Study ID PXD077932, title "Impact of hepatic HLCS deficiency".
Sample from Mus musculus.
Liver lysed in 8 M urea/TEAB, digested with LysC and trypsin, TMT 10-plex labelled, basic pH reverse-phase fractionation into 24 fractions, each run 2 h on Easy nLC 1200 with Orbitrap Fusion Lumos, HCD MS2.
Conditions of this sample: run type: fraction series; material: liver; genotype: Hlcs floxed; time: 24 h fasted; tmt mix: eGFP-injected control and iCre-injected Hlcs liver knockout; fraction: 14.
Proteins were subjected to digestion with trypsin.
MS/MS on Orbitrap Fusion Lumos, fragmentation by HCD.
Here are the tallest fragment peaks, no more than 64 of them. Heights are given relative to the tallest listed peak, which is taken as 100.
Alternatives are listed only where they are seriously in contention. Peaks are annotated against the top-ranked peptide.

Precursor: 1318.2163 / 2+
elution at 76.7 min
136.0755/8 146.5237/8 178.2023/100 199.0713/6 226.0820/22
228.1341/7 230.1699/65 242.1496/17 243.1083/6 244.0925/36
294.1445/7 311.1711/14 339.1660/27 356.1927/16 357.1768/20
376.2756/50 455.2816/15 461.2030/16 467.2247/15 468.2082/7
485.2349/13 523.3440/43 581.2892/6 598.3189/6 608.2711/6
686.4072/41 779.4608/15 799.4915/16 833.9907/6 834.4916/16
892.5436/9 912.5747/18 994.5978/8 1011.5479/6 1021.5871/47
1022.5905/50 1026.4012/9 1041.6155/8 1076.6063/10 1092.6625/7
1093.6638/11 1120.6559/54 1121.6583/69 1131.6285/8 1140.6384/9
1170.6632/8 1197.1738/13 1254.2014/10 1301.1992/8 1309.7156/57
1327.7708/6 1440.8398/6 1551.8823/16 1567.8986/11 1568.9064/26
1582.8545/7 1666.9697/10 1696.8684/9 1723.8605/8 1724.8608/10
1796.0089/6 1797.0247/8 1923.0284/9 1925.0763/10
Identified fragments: 376.28: y(1) +K[TMT6plex] | 523.34: y(2) +F | 686.41: y(3) +Y | 799.49: y(4) +L | 912.57: y(5) +L | 1041.62: y(6) +E | 1170.66: y(7) +E | 1567.90: y(11) | 1666.97: y(12) +V | 833.99: y(12)^2 | 1796.01: y(13) +E | 244.09: b(2) +EN | 357.18: b(3) +L | 485.23: b(4) +Q | 598.32: b(5) +L | 1723.86: b(15) | 1131.63: y(17)-NH3^2 | 226.08: b(2)-H2O | 339.17: b(3)-H2O | 467.22: b(4)-H2O | 468.21: b(4)-NH3 | 581.29: b(5)-NH3 | 1309.72: precursor-NH3^2 | 228.13: int. VGA | 242.15: int. GAI | 356.19: int. NLQ | 136.08: immonium Y | 230.17: tag ion | 1724.86: b(15) iso1 | 1797.02: y(13) iso1
Rank 1: ENLQLNQEVGAIREELLYFK[TMT6plex], very strong
PTMs: a TMT 6/10/11-plex tag on K20
Calculated mass: 2634.4220 Da
Error: -1.5 ppm
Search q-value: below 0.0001
Protein match: N-acetyltaurine hydrolase (Pter, Q60866)
Neutral mass: 2634.418 Da
Order not shown by the fragments: E1-N2, N6-Q7, G10-R13